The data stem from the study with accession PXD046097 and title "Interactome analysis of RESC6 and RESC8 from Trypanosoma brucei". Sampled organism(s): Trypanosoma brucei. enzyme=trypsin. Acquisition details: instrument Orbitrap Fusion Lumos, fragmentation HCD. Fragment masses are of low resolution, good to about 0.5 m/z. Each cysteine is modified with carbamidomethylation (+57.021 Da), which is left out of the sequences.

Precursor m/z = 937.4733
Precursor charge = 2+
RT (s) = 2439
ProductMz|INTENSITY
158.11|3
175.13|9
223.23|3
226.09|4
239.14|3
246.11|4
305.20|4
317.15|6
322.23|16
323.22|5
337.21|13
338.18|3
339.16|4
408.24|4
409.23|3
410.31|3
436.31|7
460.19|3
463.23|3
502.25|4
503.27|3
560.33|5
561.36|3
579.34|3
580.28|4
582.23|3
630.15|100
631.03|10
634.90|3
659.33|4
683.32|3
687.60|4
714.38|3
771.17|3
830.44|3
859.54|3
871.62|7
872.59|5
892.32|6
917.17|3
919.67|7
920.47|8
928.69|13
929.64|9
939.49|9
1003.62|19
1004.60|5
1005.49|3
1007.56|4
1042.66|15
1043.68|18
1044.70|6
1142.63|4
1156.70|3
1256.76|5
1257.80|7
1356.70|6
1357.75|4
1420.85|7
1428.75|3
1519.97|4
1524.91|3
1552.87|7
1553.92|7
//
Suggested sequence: GVCLADVRPAQQQEFR
Confidence in the match: almost certain, 99%
Modifications: only the fixed ones; Formula: C79H128N26O25S; Intensity explained: 49%; Backbone bonds with an ion: 7 of 15; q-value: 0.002; Species: Trypanosoma brucei
Peak labels:
- y1-NH3, 158.11
- y1, 175.13
- y2-NH3, 305.20
- b3, 317.15
- y2, 322.23
- y4, 579.34
- y10²⁺, 630.15
- y14²⁺, 859.54
- b8, 871.62
- b8+i, 872.59
- p-H2O²⁺, 928.69
- y8, 1003.62
- y8+i, 1004.60
- y9-NH3, 1142.63
- y11-NH3, 1356.70
- y11-NH3+i, 1357.75
- a14, 1524.91
- b14, 1552.87
- b14+i, 1553.92